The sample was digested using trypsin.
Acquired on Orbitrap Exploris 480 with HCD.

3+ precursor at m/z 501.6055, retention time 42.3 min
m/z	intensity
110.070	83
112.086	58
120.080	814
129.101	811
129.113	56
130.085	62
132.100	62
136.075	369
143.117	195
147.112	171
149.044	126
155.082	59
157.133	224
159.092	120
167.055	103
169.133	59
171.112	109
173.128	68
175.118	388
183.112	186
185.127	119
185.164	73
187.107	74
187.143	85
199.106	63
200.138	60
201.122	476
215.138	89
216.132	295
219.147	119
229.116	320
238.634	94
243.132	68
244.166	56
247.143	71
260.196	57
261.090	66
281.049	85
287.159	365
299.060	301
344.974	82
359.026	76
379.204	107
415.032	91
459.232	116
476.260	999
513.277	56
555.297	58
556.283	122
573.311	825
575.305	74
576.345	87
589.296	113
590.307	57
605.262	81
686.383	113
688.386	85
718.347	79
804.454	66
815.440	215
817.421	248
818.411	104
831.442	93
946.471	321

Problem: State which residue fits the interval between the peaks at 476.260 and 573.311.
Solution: Between the peaks lies a gap of 97.051, matching proline (P), for which the residue mass is 97.053.

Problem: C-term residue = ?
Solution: Arginine, R.

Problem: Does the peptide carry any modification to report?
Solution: No, none to report.

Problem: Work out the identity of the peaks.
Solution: {"imm(R-NH3)": 112.086, "imm(F)": 120.080, "imm(R)": 129.113, "int. PG": 155.082, "y1": 175.118, "a2": 201.122, "int. EL-CO": 215.138, "int. SK": 216.132, "b2": 229.116, "y4++": 238.634, "int. EL": 243.132, "int. ME": 261.090, "y5++": 287.159, "y3": 379.204, "y4-NH3": 459.232, "y4": 476.260, "y5-NH3": 556.283, "y5": 573.311, "y6": 686.383, "y7": 815.440, "b7": 817.421, "y8": 946.471}

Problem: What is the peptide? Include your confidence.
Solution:
1. LDISKMELPPGFR | 0.99

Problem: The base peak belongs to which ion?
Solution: The ion at m/z 476.260 is y4, corresponding to the last 4 residues (PGFR), charge 1+.

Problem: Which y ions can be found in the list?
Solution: y1, y3, y4, y5, y6, y7 and y8.